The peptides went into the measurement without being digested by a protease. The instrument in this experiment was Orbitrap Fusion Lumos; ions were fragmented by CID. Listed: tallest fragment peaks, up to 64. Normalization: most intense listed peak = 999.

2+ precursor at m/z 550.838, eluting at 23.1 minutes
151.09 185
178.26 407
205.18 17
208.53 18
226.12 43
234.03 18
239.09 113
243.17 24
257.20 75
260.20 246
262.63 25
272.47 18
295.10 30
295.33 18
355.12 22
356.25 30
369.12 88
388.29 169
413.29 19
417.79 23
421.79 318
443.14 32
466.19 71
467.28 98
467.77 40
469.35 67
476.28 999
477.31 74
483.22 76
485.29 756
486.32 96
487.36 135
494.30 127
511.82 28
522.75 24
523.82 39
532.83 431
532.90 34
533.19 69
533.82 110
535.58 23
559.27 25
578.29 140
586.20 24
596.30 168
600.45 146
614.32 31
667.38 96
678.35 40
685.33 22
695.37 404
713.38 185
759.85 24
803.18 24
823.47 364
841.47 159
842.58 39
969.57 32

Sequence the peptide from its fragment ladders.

Neutral precursor mass: 1099.661 Da, from m/z 550.838 at charge 2+.

y fragments, read from the C-terminus, starting with one water and one proton (19.018):
y2 260.20: +241.18 = a gap (could be K + L/I, in either order)
y3 388.29: +128.09 = K
y4 487.36: +99.07 = V
y5 600.45: +113.09 = L/I
y7 842.58: +242.13 = a gap (could be E + L/I, or K + N, in either order)
Gap between the last y ion and the whole peptide (MH+): 258.09 = a mass that would fit E + E

The b ladder begins at 1.007 (a proton) and is read from the N-terminus:
b? 614.32: +613.31 = unidentified residues
b? 713.38: +99.06 = V
b? 841.47: +128.09 = K
b? 969.57: +128.10 = K
Remaining mass between the last b ion and MH+ - H2O: 113.09 = L/I

That gives {258.09}{242.13}LVKKL; these steps do not settle the rest. I and L are not distinguished.

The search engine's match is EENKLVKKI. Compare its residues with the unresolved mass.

Gap 258.09 -> EE (258.085)
Gap 242.13 -> NK (242.138)
Its calculated mass is 1099.660 Da, and the precursor gives 1099.661.

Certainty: secure
Assigned peaks: 243.17: y2-NH3+ | 257.20: int KK | 260.20: y2+ | 355.12: b3-H2O+ | 388.29: y3+ | 421.79: y7++ | 469.35: y4-H2O+ | 476.28: b8-H2O++ | 477.31: y8-H2O++ | 483.22: b4-H2O+ | 485.29: b8++ | 486.32: y8++ | 487.36: y4+ | 596.30: b5-H2O+ | 600.45: y5+ | 614.32: b5+ | 695.37: b6-H2O+ | 713.38: b6+ | 823.47: b7-H2O+ | 841.47: b7+ | 842.58: y7+ | 969.57: b8+